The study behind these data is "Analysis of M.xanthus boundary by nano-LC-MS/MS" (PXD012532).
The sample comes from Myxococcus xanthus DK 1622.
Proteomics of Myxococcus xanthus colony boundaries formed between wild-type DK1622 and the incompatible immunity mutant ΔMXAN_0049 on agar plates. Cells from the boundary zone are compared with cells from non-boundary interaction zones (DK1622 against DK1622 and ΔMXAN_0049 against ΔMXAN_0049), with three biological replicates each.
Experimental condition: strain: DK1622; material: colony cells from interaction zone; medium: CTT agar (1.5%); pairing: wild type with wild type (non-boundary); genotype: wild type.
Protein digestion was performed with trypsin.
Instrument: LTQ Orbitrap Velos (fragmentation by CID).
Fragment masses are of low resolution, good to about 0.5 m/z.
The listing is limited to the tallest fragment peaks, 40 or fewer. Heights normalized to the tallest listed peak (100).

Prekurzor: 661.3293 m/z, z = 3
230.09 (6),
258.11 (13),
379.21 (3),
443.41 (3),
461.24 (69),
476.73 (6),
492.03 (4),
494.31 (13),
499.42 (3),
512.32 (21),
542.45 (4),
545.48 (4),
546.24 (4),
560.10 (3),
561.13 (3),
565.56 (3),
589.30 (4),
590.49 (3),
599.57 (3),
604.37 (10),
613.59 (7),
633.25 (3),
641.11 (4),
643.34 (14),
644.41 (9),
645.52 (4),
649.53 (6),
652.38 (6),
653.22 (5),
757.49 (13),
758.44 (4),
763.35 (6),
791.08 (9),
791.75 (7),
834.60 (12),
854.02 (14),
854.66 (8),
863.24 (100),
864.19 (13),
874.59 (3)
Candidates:
1. AWGSGGTVHFPQPDGTLVR: 99%
Modifications: none
Molecular formula: C89H132N26O26
Error: -7.3 ppm
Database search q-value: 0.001
Protein match: Uncharacterized protein (MXAN_6751, Q1CXK5)
Residues: 438-456
Species: Myxococcus xanthus
Cleavage: one end was not made by the enzyme
Annotated peaks: b2+ (258.11) | y8++ (443.41) | y5+ (545.48) | y10++ (565.56) | b12-H2O++ (604.37) | b12++ (613.59) | y6-NH3+ (643.34) | y7+ (757.49) | y7+ iso1 (758.44) | y15++ (791.08) | y16++ (834.60) | y17-H2O++ (854.02) | y17++ (863.24)